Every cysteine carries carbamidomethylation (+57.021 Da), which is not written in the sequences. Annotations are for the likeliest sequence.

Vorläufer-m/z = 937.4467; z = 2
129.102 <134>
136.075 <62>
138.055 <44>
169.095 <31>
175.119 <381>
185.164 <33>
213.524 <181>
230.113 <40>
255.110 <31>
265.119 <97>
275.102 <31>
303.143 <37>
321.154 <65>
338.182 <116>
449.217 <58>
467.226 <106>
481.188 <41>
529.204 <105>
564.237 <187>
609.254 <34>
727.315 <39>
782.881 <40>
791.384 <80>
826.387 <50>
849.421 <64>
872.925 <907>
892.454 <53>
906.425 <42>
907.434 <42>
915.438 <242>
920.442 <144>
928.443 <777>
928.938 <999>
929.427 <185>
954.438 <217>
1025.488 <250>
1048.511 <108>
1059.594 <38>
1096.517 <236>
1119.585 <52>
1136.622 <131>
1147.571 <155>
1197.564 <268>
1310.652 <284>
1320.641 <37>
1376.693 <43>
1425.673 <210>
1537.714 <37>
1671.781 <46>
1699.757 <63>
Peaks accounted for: y1 175.119 | y2 338.182 | y5 727.315 | y6 826.387 | y8 954.438 | y9 1025.488 | y10 1096.517 | y11 1197.564 | y12 1310.652 | y13 1425.673 | y14++ 791.384 | y15++ 872.925 | b3 449.217 | b4 564.237 | b7 849.421 | b8 920.442 | b10 1048.511 | b11 1147.571 | b13 1376.693 | b15 1699.757 | y2-NH3 321.154 | y3-NH3 481.188 | y4-NH3 609.254 | y14-NH3++ 782.881 | b2-H2O 275.102 | a2 265.119 | a8 892.454 | a11 1119.585 | a15 1671.781 | prec-H2O++ 928.443 | prec-NH3++ 928.938 | int. TQ 230.113 | imm Y 136.075
Ranked matches:
1) EYRDLTAAGAVTQCYR (confidence 99%)
Precursor mass error: +0.0 ppm; Bonds covered: 13 of 15; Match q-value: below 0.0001; Source protein: 60S ribosomal protein L18a (DPMN_117837, A0A9D4GGG1); Protein positions: 96-111; Protein's organism: Dreissena polymorpha; Observed mass: 1872.879 Da

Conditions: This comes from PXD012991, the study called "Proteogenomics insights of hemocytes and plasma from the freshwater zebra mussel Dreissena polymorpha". Sample origin: Dreissena polymorpha. Proteins run briefly into SDS-PAGE, excised as a single band, trypsin digested; peptides analysed by LC-MS/MS on a Q Exactive HF. The enzyme used for digestion was trypsin.